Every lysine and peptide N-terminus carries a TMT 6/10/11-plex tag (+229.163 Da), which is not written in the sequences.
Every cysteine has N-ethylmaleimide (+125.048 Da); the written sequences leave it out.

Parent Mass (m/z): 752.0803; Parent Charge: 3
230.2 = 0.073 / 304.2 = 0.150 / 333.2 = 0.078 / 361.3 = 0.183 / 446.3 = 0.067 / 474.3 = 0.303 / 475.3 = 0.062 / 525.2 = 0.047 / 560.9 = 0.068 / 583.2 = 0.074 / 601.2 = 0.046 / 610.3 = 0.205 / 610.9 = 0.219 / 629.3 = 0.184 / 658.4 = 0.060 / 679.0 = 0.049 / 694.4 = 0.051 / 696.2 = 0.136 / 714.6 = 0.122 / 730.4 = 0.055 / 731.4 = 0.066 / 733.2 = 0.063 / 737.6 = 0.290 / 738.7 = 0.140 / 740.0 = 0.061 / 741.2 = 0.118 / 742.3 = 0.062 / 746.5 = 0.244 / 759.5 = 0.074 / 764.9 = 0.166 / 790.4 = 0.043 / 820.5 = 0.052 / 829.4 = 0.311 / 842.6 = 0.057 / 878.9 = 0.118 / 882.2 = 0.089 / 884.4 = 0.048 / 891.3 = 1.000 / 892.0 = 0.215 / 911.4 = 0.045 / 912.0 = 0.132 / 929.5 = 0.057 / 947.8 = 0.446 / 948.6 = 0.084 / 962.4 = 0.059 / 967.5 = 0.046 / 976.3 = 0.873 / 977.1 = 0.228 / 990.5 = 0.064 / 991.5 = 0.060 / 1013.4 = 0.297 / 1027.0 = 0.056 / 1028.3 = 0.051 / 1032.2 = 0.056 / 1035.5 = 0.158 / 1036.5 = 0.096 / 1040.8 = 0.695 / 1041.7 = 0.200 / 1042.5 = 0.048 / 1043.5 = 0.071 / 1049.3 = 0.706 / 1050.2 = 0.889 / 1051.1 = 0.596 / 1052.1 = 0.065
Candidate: MLPSTFETQSIKEER
P(correct): 99%
Mods: only the fixed ones; Molecular formula: C93[13C]8H166N22[15N]2O31S; Monoisotopic mass: 2253.2081 Da; Mass error: +4.9 ppm; Bonds covered: 11 of 14; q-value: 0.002; From protein: Mitochondrial proton/calcium exchanger protein (Letm1, Q9Z2I0); Position in protein: 234-248; Peptide ends: one end was not made by the enzyme; Residues whose order the peaks leave open: F6-E7, T8-Q9, S10-I11
Explained peaks:
y2	304.2
a1	333.2
b1	361.3
a2	446.3
b2	474.3
b2 13C	475.3
y8²⁺	610.3
b4	658.4
precursor-H2O³⁺	746.5
b5	759.5
y4	790.4
y12²⁺	842.6
y13²⁺	891.3
b12²⁺	912.0
y14²⁺	947.8
b13²⁺	976.3
y6	990.5
b7	1035.5
b7 13C	1036.5
b14²⁺	1040.8

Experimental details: Sample from Mus musculus. The study developed a mass spectrometric method to detect selenium incorporated into proteins in place of sulfur, focusing on thermogenic adipose tissue in mice. It examined facultative selenocysteine incorporation at cysteine sites such as UCP1 C253 and the effect of dietary selenium supplementation. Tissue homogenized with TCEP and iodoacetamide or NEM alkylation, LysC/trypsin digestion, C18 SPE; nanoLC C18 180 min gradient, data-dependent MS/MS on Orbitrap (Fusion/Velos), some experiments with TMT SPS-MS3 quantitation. Cleaved with trypsin. Spectra were acquired by CID fragmentation; the instrument was LTQ Orbitrap Velos. Expect fragment mass errors of up to 0.5 m/z.